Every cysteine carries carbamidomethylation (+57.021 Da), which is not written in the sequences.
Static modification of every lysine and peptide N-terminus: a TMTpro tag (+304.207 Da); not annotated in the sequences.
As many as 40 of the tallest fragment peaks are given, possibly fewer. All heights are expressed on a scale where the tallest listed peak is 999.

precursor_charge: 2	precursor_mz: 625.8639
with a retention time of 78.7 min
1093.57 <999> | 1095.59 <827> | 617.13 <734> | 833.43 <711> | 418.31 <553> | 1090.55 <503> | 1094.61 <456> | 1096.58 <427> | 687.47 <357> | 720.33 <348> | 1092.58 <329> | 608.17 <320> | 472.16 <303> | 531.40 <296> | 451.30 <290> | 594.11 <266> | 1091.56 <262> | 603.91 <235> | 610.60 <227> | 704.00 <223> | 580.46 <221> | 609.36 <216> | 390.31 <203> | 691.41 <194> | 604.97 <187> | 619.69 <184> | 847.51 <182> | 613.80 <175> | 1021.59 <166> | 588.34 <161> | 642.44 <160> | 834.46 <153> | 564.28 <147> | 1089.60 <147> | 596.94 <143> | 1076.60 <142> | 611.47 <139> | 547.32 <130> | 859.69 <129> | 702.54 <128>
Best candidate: LIGVCTQR [0.99]
Modified residues: only the fixed ones | Precursor error: -0.4 ppm | Explained intensity: 33% | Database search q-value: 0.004 | Protein: Tyrosine-protein kinase Fer (FER, P16591) | Protein positions: 623-630 | Species: Homo sapiens | Observed mass: 1249.713 Da
Labelled peaks: 564.28 y4, 720.33 y6, 833.43 y7, 418.31 b1, 531.40 b2, 588.34 b3, 687.47 b4, 847.51 b5, 1076.60 b7, 390.31 a1, 617.13 parent-H2O++, 834.46 y7 isotope

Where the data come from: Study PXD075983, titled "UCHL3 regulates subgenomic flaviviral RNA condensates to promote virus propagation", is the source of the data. The sample originates from Homo sapiens. Recorded for this sample: strain: HEK293; material: streptavidin pulldown of cell lysate; extract: biotinylated proteins (BASU proximity labelling, streptavidin enrichment); mixed conditions: ZIKV sfRNA-BoxB or control RNA motif, Zika virus or mock infection. Digestion: trypsin. How were the spectra acquired? On Q Exactive HF, using CID. Expect fragment mass errors of up to 0.5 m/z.